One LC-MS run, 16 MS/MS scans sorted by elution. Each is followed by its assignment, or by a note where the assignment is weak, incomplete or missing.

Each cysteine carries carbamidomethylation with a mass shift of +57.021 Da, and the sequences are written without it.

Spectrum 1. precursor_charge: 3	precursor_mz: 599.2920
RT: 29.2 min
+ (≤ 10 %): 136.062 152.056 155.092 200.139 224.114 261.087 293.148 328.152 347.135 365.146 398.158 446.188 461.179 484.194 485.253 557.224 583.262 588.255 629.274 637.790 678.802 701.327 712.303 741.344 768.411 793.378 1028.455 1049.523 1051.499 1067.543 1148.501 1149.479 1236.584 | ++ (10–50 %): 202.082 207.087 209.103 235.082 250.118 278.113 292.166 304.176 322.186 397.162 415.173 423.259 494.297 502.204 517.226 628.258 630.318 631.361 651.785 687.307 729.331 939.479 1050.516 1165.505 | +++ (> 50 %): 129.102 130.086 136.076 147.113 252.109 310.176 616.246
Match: HNYSNIQGNHHALYK
Assignment confidence: 99%
Ion assignments: y1 = 147.113, y2 = 310.176, y3 = 423.259, y4 = 494.297, y5 = 631.361, y6 = 768.411, y8 = 939.479, y9 = 1067.543, b2 = 252.109, b3 = 415.173, b4 = 502.204, b5 = 616.246, b6 = 729.331, b9 = 1028.455, b10 = 1165.505, b10^2 = 583.262, b11^2 = 651.785, b12^2 = 687.307, y1-H2O = 129.102, y1-NH3 = 130.086, y2-H2O = 292.166, y2-NH3 = 293.148, y9-NH3 = 1050.516, b2-NH3 = 235.082, b3-H2O = 397.162, b4-H2O = 484.194, b6-NH3 = 712.303, b12-NH3^2 = 678.802, a2 = 224.114, a5 = 588.255, internal SN = 202.082, internal HA = 209.103, internal NY-CO = 250.118, internal NY = 278.113, internal HAL = 322.186, internal NYS-H2O = 347.135, internal NYS = 365.146, internal GNHH = 446.188, internal HALY = 485.253, imm(Y) = 136.076

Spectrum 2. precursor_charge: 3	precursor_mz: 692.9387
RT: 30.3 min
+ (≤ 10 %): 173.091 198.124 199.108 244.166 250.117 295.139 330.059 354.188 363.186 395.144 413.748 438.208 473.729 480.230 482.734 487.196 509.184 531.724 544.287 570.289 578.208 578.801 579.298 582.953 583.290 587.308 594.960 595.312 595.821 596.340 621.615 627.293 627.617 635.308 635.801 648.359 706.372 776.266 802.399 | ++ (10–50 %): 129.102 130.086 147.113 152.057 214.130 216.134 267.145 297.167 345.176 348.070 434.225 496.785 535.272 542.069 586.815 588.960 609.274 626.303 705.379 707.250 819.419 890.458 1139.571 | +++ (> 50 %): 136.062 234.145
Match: RGT[Phospho]GGS[Phospho]ESS[Phospho]KANGLTAESK
Assignment confidence: 75%
Lower-ranked matches: RGT[Phospho]GGSES[Phospho]S[Phospho]KANGLTAESK (15%); RGT[Phospho]GGS[Phospho]ES[Phospho]SKANGLTAESK (10%)
The doubt is over which residue is modified.
Ion assignments under the best match: y1 = 147.113, y2 = 234.145, y3 = 363.186, y4 = 434.225, y5 = 535.272, y6 = 648.359, y7 = 705.379, y8 = 819.419, y9 = 890.458, b2 = 214.130, b3 = 395.144, b5 = 509.184, y1-H2O = 129.102, y1-NH3 = 130.086, y2-H2O = 216.134, y3-H2O = 345.176, y3-H2O^2 = 173.091, y8-NH3 = 802.399, y11-H3PO4^2 = 544.287, b3-H3PO4 = 297.167, b4-H3PO4 = 354.188, b6-H3PO4 = 578.208, b7-H3PO4 = 707.250

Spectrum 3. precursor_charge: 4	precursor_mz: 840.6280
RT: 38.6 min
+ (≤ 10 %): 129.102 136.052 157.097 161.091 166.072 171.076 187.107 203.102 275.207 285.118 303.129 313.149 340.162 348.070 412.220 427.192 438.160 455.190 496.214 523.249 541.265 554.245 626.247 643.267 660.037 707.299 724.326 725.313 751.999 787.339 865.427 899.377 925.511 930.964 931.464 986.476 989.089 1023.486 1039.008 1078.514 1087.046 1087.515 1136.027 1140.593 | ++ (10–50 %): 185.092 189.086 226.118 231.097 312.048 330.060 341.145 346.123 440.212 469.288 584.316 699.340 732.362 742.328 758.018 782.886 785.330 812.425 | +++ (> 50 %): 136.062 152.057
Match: TSNPQDVTEDPSQNS[Phospho]ITGEHSQLLDDGHKK as its M+2 isotope
Assignment confidence: 85%
Lower-ranked matches: TSNPQDVTEDPS[Phospho]QNSITGEHSQLLDDGHKK as its M+2 isotope (10%)
The doubt is over which residue is modified.
Ion assignments under the best match: y2 = 275.207, y4 = 469.288, y5 = 584.316, y6 = 699.340, y7 = 812.425, y8 = 925.511, y10 = 1140.593, y13^2 = 732.362, y14^2 = 782.886, y20^2 = 1136.027, b2 = 189.086, b3 = 303.129, b6 = 643.267, b7 = 742.328, y1-H2O = 129.102, y17-H3PO4^2 = 930.964, y20-H3PO4^2 = 1087.046, b2-H2O = 171.076, b3-H2O = 285.118, b6-NH3 = 626.247, b7-H2O = 724.326, b7-NH3 = 725.313, a2 = 161.091, internal PSQ = 313.149, internal NPQ = 340.162, internal PQD = 341.145, internal TED = 346.123, internal SNPQ = 427.192, internal PQDV = 440.212, internal NPQD = 455.190, y17-H3PO4^2+i = 931.464

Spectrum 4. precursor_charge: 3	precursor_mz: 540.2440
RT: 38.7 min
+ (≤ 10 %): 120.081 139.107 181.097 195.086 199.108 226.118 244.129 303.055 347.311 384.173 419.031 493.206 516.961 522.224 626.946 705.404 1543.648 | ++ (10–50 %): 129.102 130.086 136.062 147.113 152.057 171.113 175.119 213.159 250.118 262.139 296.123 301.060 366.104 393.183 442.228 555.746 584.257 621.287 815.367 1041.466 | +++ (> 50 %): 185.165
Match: LVPTS[Phospho]PEGHVEMDK
Assignment confidence: 98%
Ion assignments: y1 = 147.113, y2 = 262.139, y3 = 393.183, y4 = 522.224, y5 = 621.287, y7 = 815.367, y9 = 1041.466, b2 = 213.159, y1-H2O = 129.102, y1-NH3 = 130.086, y2-H2O = 244.129, y10-H3PO4^2 = 555.746, a2 = 185.165, internal PT-CO = 171.113, internal PT-H2O = 181.097, internal GH = 195.086, internal PT = 199.108, internal PTS[Phospho] = 366.104

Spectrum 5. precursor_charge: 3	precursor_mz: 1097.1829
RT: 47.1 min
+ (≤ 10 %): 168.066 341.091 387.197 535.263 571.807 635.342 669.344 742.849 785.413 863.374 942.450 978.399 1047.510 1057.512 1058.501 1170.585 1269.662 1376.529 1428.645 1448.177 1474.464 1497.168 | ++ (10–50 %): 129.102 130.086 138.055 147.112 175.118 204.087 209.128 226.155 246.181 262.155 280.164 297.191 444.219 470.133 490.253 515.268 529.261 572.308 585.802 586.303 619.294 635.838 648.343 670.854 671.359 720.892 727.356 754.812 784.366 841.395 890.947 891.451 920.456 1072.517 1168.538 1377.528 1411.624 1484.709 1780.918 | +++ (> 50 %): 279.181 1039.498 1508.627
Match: KPAPPQGSRPESTVSFNPY[Phospho]EPTGGPWGPDR as its M+1 isotope
Assignment confidence: 85%
Ion assignments: y1 = 175.118, y3 = 387.197, y4 = 444.219, y6 = 727.356, y7 = 784.366, y8 = 841.395, y9 = 942.450, y10 = 1039.498, y11 = 1168.538, y13 = 1508.627, y13^2 = 754.812, b2 = 226.155, b3 = 297.191, b17 = 1780.918, b17^2 = 890.947, b2-NH3 = 209.128, b3-H2O = 279.181, b3-NH3 = 280.164, internal PY[Phospho] = 341.091, internal PY[Phospho]E = 470.133, b17^2+i = 891.451

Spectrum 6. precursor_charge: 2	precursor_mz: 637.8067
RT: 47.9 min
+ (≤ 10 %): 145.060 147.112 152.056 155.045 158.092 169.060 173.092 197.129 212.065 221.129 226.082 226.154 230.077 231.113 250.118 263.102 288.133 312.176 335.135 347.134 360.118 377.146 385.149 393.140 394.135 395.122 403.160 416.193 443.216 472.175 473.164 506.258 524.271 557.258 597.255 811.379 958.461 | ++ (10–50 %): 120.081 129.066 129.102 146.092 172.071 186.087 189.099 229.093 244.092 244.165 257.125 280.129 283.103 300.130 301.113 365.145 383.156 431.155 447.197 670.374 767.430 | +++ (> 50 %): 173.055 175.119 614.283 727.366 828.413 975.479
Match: [Carbamyl]-AGQFTLGNMHR
Assignment confidence: 85%
Ion assignments: y1 = 175.119, y2 = 312.176, y3 = 443.216, y4 = 557.258, y5 = 614.283, y6 = 727.366, y7 = 828.413, y8 = 975.479, b2 = 172.071, b3 = 300.130, b4 = 447.197, y1-NH3 = 158.092, y5-NH3 = 597.255, y7-NH3 = 811.379, y8-NH3 = 958.461, b3-NH3 = 283.103, internal GQ = 186.087, internal LGNM = 416.193, imm(F) = 120.081

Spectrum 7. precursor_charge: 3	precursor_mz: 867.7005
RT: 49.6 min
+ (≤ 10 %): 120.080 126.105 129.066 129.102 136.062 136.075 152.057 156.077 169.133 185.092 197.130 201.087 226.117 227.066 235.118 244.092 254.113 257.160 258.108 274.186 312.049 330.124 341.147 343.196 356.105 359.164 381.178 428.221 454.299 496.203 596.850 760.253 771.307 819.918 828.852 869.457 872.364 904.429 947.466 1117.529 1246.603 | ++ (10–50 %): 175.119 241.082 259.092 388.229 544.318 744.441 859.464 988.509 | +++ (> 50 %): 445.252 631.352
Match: SS[Phospho]PVSDDTTQEGAEEEDISVGNVR
Assignment confidence: 65%
Lower-ranked matches: S[Phospho]SPVSDDTTQEGAEEEDISVGNVR (15%); SSPVS[Phospho]DDTTQEGAEEEDISVGNVR (10%)
The doubt is over which residue is modified.
Ion assignments under the best match: y1 = 175.119, y2 = 274.186, y3 = 388.229, y4 = 445.252, y5 = 544.318, y6 = 631.352, y7 = 744.441, y8 = 859.464, y9 = 988.509, y10 = 1117.529, y11 = 1246.603, y2-NH3 = 257.160, y4-NH3 = 428.221, b3-H3PO4 = 254.113, b8-H3PO4 = 771.307, b9-H3PO4 = 872.364, internal GA = 129.066, internal PV-CO = 169.133, internal PV = 197.130, internal AE = 201.087, internal EE-H2O = 241.082, internal QE = 258.108, internal EE = 259.092

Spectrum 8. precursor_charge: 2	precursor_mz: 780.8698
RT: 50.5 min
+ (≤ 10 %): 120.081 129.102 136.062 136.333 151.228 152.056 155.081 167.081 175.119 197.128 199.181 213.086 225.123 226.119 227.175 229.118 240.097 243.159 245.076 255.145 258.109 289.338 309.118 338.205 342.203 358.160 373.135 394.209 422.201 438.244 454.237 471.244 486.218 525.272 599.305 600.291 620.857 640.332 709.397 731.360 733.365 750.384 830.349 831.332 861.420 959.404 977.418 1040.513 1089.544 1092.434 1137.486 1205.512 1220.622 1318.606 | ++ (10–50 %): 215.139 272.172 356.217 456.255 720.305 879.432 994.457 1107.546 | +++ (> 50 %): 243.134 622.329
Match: IEILDEQPS[Phospho]PSPR
Assignment confidence: 90%
Lower-ranked matches: IEILDEQPSPS[Phospho]PR (10%)
The doubt is over which residue is modified.
Ion assignments under the best match: y1 = 175.119, y2 = 272.172, y4 = 456.255, y6 = 720.305, y8 = 977.418, y9 = 1092.434, y10 = 1205.512, y11 = 1318.606, b2 = 243.134, b3 = 356.217, y2-NH3 = 255.145, y4-H2O = 438.244, y5-H3PO4 = 525.272, y6-H3PO4 = 622.329, y7-H3PO4 = 750.384, y7-H2O = 830.349, y7-NH3 = 831.332, y8-H3PO4 = 879.432, y8-H2O = 959.404, y9-H3PO4 = 994.457, y10-H3PO4 = 1107.546, y11-H3PO4 = 1220.622, b2-H2O = 225.123, b3-H2O = 338.205, a2 = 215.139, internal IL-CO = 199.181, internal QP = 226.119, internal IL = 227.175, internal LD = 229.118, internal EQ-H2O = 240.097, internal DE = 245.076, internal EQ = 258.109, internal ILD = 342.203, internal LDE = 358.160, internal DEQ = 373.135, internal EILD = 471.244, internal LDEQ = 486.218

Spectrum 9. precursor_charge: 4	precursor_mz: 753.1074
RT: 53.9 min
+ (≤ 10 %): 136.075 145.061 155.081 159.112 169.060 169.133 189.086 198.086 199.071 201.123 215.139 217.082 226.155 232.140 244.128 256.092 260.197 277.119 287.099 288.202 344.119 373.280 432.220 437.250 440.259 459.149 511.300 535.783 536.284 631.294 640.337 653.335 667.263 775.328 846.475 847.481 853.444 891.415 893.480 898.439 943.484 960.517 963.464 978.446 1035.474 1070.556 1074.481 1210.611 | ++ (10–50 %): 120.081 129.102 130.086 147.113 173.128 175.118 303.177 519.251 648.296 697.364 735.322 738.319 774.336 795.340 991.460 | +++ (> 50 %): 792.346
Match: RLTS[Phospho]AEGPVTTDKLFFEGSVGSESEAGR as its M+2 isotope
Assignment confidence: 65%
Lower-ranked matches: RLT[Phospho]SAEGPVTTDKLFFEGSVGSESEAGR as its M+2 isotope (35%)
The doubt is over which residue is modified.
Ion assignments under the best match: y1 = 175.118, y2 = 232.140, y3 = 303.177, y4 = 432.220, y5 = 519.251, y6 = 648.296, y7 = 735.322, y8 = 792.346, y9 = 891.415, y10 = 978.446, y11 = 1035.474, b6 = 738.319, b7 = 795.340, b9 = 991.460, y8-H2O = 774.336, y8-NH3 = 775.328, b4-H3PO4 = 440.259, b5-H3PO4 = 511.300, b6-H3PO4 = 640.337, b7-H3PO4 = 697.364, b9-H3PO4 = 893.480, b12-H3PO4 = 1210.611, a9 = 963.464, internal GS = 145.061, internal GP = 155.081, internal VT-CO = 173.128, internal TD-CO = 189.086, internal TD-H2O = 199.071, internal VT = 201.123, internal LT = 215.139, internal TD = 217.082, internal DK = 244.128, internal FE = 277.119, imm(F) = 120.081

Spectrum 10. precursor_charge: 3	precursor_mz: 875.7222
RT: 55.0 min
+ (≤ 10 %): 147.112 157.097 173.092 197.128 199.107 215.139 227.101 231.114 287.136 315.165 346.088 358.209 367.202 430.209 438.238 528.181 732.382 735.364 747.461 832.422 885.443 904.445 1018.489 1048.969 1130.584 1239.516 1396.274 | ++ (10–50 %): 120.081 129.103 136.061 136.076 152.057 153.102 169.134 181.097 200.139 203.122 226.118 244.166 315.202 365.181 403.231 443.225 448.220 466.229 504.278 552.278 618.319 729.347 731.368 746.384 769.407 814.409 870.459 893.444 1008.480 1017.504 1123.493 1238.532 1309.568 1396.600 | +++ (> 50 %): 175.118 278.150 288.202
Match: TPPST[Phospho]PPATANLSADDDFQNTDLR as its M+1 isotope
Assignment confidence: 35%
Lower-ranked matches: T[Phospho]PPSTPPATANLSADDDFQNTDLR as its M+1 isotope (30%); TPPS[Phospho]TPPATANLSADDDFQNTDLR as its M+1 isotope (25%); TPPSTPPAT[Phospho]ANLSADDDFQNTDLR as its M+1 isotope (5%)
The doubt is over which residue is modified.
Ion assignments under the best match: y1 = 175.118, y2 = 288.202, y3 = 403.231, y4 = 504.278, y5 = 618.319, y6 = 746.384, y7 = 893.444, y8 = 1008.480, y9 = 1123.493, y10 = 1238.532, y11 = 1309.568, y12 = 1396.600, b2 = 199.107, y6-NH3 = 729.347, b2-H2O = 181.097, b3-H2O = 278.150, b4-H2O = 365.181, b5-H3PO4 = 466.229, b8-H3PO4 = 731.368, b9-H3PO4 = 832.422, b11-H3PO4 = 1017.504, b12-H3PO4 = 1130.584, internal AT = 173.092, internal TAN = 287.136, internal NLS = 315.165, internal DDD = 346.088, internal PPATA = 438.238, internal PPATAN = 552.278, imm(F) = 120.081

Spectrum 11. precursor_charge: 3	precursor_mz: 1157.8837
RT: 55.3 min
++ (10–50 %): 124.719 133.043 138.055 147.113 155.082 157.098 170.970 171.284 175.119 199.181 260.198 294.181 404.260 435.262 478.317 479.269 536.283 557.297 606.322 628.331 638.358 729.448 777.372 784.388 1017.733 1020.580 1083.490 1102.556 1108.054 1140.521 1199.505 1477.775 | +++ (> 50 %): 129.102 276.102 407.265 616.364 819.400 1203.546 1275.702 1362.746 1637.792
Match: KEELGASS[Phospho]PGYGPPNLGCVDSPSAGPHLGGLELK as its M+1 isotope
Assignment confidence: 65%
Lower-ranked matches: KEELGAS[Phospho]SPGYGPPNLGCVDSPSAGPHLGGLELK as its M+1 isotope (15%); KEELGASSPGY[Phospho]GPPNLGCVDSPSAGPHLGGLELK as its M+1 isotope (10%)
The doubt is over which residue is modified.
Ion assignments under the best match: y1 = 147.113, y2 = 260.198, y6 = 616.364, y7 = 729.448, y10 = 1020.580, y13 = 1275.702, y13^2 = 638.358, y14 = 1362.746, y15 = 1477.775, y22^2 = 1108.054, b5 = 557.297, b6 = 628.331, b11 = 1199.505, y1-H2O = 129.102, b8-H3PO4 = 784.388, imm(C(cam)) = 133.043

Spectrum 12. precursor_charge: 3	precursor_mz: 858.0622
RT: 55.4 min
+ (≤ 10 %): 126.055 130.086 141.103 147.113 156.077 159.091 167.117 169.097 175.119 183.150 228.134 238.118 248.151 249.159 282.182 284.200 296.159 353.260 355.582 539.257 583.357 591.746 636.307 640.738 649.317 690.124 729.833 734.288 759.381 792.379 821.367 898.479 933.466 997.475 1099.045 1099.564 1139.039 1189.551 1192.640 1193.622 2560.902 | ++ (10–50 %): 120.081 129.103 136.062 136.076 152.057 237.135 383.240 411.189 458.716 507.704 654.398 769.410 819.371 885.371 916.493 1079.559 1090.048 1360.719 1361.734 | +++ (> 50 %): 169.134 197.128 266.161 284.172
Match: VPPTDS[Phospho]RPNS[Phospho]PALYFDASLVHK as its M+1 isotope
Assignment confidence: 65%
Lower-ranked matches: VPPT[Phospho]DSRPNS[Phospho]PALYFDASLVHK as its M+1 isotope (30%)
The doubt is over which residue is modified.
Ion assignments under the best match: y1 = 147.113, y2 = 284.172, y3 = 383.240, y5 = 583.357, y6 = 654.398, y7 = 769.410, y8 = 916.493, y9 = 1079.559, y10 = 1192.640, y12 = 1360.719, b2 = 197.128, y1-H2O = 129.103, y1-NH3 = 130.086, y2-H2O = 266.161, y8-H2O = 898.479, y20-H3PO4^2 = 1139.039, a2 = 169.134, internal PA-CO = 141.103, internal PA = 169.097, internal VH = 237.135, internal PAL = 282.182, internal PPT = 296.159, internal PPTD = 411.189, internal PPTDS[Phospho]R = 734.288, imm(F) = 120.081, imm(Y) = 136.076

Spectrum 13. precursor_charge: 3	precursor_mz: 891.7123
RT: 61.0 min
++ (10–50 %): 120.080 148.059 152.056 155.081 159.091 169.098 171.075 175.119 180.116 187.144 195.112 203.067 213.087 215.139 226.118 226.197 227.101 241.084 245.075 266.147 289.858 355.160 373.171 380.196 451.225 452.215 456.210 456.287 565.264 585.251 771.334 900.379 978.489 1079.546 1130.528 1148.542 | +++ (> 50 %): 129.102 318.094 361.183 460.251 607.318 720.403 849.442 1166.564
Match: KDEPDWEDS[Phospho]PEVSTEELFVGER
Assignment confidence: 99%
Ion assignments: y1 = 175.119, y3 = 361.183, y4 = 460.251, y5 = 607.318, y6 = 720.403, y7 = 849.442, y8 = 978.489, y9 = 1079.546, y10 = 1166.564, b3 = 373.171, b5 = 585.251, b6 = 771.334, b7 = 900.379, b2-H2O = 226.118, b2-NH3 = 227.101, b3-H2O = 355.160, b4-H2O = 452.215, internal PD = 213.087, internal DE = 245.075, imm(F) = 120.080, imm(W) = 159.091

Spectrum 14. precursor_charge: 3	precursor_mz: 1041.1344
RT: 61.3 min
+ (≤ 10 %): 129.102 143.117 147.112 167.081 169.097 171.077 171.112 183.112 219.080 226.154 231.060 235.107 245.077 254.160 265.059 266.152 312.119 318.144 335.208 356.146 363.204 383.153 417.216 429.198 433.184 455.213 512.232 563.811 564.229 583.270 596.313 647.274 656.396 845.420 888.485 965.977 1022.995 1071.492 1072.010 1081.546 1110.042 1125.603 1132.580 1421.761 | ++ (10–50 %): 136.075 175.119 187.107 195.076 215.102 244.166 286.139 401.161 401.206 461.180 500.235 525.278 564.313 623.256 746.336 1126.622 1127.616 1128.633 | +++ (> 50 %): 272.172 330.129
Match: VDDVAYTVLNFNSQQPNRPTS[Phospho]APSS[Phospho]PR as its M+1 isotope
Assignment confidence: 35%
Lower-ranked matches: VDDVAYTVLNFNS[Phospho]QQPNRPTSAPSS[Phospho]PR as its M+1 isotope (20%); VDDVAYTVLNFNSQQPNRPT[Phospho]SAPSS[Phospho]PR as its M+1 isotope (15%); VDDVAYT[Phospho]VLNFNSQQPNRPTSAPSS[Phospho]PR as its M+1 isotope (10%)
The doubt is over which residue is modified.
Ion assignments under the best match: y1 = 175.119, y2 = 272.172, y5 = 623.256, b2 = 215.102, b3 = 330.129, b4 = 429.198, b5 = 500.235, y2-H2O = 254.160, y5-H3PO4 = 525.278, y6-H3PO4 = 596.313, b3-H2O = 312.119, b7-H2O = 746.336, b18-NH3^2 = 1022.995, a2 = 187.107, a4 = 401.206, internal VA-CO = 143.117, internal AP = 169.097, internal VA = 171.112, internal DD = 231.060, internal AY = 235.107, internal S[Phospho]P = 265.059, internal DVA = 286.139, imm(Y) = 136.075

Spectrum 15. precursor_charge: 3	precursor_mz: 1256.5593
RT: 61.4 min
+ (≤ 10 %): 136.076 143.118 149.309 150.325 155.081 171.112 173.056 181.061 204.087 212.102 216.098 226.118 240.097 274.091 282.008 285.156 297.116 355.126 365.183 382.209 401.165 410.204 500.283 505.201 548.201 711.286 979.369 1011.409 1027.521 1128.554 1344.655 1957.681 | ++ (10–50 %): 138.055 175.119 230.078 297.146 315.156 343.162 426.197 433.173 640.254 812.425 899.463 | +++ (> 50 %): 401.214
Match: QQGLDDAEQGSLSDDAASVSQIQS[Phospho]QTQSPQSVPER as its M+1 isotope
Assignment confidence: 25%
Lower-ranked matches: QQGLDDAEQGSLSDDAASVS[Phospho]QIQSQTQSPQSVPER as its M+1 isotope (10%); QQGLDDAEQGSLSDDAAS[Phospho]VSQIQSQTQSPQSVPER as its M+1 isotope (5%); QQGLDDAEQGS[Phospho]LSDDAASVSQIQSQTQSPQSVPER as its M+1 isotope (5%)
The doubt is over which residue is modified.
Ion assignments under the best match: y1 = 175.119, y3 = 401.214, y4 = 500.283, y7 = 812.425, y8 = 899.463, y9 = 1027.521, y10 = 1128.554, y5-H2O^2 = 285.156, b2-NH3 = 240.097, b3-NH3 = 297.116, b4-NH3 = 410.204, b6-NH3 = 640.254, internal GL-CO = 143.118, internal GL = 171.112, internal SQ = 216.098, internal PQ = 226.118, internal GLDD = 401.165

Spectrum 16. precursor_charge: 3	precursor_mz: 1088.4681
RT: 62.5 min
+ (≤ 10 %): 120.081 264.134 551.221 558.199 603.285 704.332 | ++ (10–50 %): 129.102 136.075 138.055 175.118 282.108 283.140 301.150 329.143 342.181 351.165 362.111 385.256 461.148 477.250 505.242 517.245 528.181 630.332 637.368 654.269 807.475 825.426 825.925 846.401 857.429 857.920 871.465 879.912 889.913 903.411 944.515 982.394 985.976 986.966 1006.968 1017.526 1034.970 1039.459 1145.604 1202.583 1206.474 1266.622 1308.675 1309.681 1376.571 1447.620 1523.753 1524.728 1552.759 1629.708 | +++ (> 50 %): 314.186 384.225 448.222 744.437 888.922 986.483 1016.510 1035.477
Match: GDGVLDS[Phospho]PDSGLPPSPS[Phospho]PSHWGLAATAGGGGER as its M+2 isotope
Assignment confidence: 35%
Lower-ranked matches: GDGVLDS[Phospho]PDSGLPPS[Phospho]PSPSHWGLAATAGGGGER as its M+2 isotope (30%); GDGVLDSPDS[Phospho]GLPPSPS[Phospho]PSHWGLAATAGGGGER as its M+2 isotope (10%); GDGVLDSPDS[Phospho]GLPPS[Phospho]PSPSHWGLAATAGGGGER as its M+2 isotope (5%)
The doubt is over which residue is modified.
Ion assignments under the best match: y1 = 175.118, y7 = 603.285, y8 = 704.332, y10 = 846.401, y12 = 1016.510, y13 = 1202.583, y16 = 1523.753, y21^2 = 1034.970, b4 = 329.143, y19-H3PO4^2 = 888.922, y21-H3PO4^2 = 985.976, b11-H3PO4 = 982.394, a4 = 301.150, internal PS[Phospho]P = 362.111, y21-H3PO4^2+i = 986.483, y21^2+i = 1035.477

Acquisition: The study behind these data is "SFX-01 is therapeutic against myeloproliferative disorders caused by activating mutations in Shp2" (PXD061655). The sample was taken from Mus musculus. The study tests whether the sulforaphane complex SFX-01 inhibits hyperactive Shp2 in a Ptpn11 D61G mouse model of Noonan syndrome. For phosphoproteomics, CD11b+ myeloid bone marrow cells from wild-type or Ptpn11 D61G heterozygous mice were treated with PBS or 10 µM SFX-01 for 2 h, and their phosphopeptides were profiled. CD11b+ bone marrow cells lysed in 8 M urea with phosphatase inhibitors; 110 µg protein trypsin-digested; desalting and TiO2 phosphopeptide enrichment on AssayMAP Bravo; nanoLC (60 min gradient) on Q Exactive Plus, data-dependent top15. Conditions of this sample: material: CD11b+ myeloid bone marrow cells; genotype: Ptpn11 D61G heterozygous; time: 2 h; medium: serum-free medium; extract: TiO2-enriched phosphopeptides. Proteolytic enzyme: trypsin.